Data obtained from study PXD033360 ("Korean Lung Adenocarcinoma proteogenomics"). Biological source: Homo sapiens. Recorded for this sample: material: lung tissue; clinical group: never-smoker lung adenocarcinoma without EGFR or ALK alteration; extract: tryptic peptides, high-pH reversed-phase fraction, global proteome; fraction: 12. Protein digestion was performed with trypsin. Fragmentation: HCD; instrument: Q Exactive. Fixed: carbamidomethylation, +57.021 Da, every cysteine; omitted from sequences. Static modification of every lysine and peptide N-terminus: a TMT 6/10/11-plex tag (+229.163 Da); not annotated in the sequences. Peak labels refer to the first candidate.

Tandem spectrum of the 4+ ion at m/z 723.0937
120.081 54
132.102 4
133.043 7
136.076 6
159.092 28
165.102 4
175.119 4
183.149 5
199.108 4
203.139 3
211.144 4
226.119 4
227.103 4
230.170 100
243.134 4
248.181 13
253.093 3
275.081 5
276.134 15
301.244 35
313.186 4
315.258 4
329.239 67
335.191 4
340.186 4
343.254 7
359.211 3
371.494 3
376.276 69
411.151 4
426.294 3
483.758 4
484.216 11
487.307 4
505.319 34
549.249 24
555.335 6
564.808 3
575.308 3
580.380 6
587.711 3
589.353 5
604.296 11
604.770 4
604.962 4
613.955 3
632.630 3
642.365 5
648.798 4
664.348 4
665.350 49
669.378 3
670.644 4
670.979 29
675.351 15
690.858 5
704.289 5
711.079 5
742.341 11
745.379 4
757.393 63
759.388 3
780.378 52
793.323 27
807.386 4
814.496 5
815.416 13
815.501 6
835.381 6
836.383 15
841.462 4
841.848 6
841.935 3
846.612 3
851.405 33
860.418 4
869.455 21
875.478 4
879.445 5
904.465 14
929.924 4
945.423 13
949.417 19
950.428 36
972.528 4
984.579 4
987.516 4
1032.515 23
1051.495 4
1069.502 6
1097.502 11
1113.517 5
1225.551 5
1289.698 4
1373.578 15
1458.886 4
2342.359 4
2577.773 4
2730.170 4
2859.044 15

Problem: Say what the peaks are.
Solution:
  230.170 tag ion
  376.276 y1
  329.239 b1
  757.393 b5
  120.081 Imm-F
  780.378 y4
  665.350 y3
  301.244 a1
  505.319 y2
  851.405 b12++
  670.979 b15+++
  159.092 Imm-W
  1032.515 b7
  836.383 y12++
  276.134 int. FQ
  904.465 b6
  742.341 b17+++
  484.216 int. PRDD
  133.043 Imm-C(cam)
  555.335 b3
  642.365 b4
  879.445 y5
  704.289 int. PESDFQ
  227.103 int. PE
  1051.495 y7
  487.307 y2-H2O
  199.108 int. PE-CO
  426.294 b2
  253.093 int. DH
  632.630 b14+++

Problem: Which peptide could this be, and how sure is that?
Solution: VPESDFQWPRDDHGDVDCEK (99%)

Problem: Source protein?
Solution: Phosphorylase b kinase regulatory subunit alpha, liver isoform (PHKA2, P46019), residues 743 to 762.

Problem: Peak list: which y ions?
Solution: y1, y2, y3, y4, y5, y7 and y12.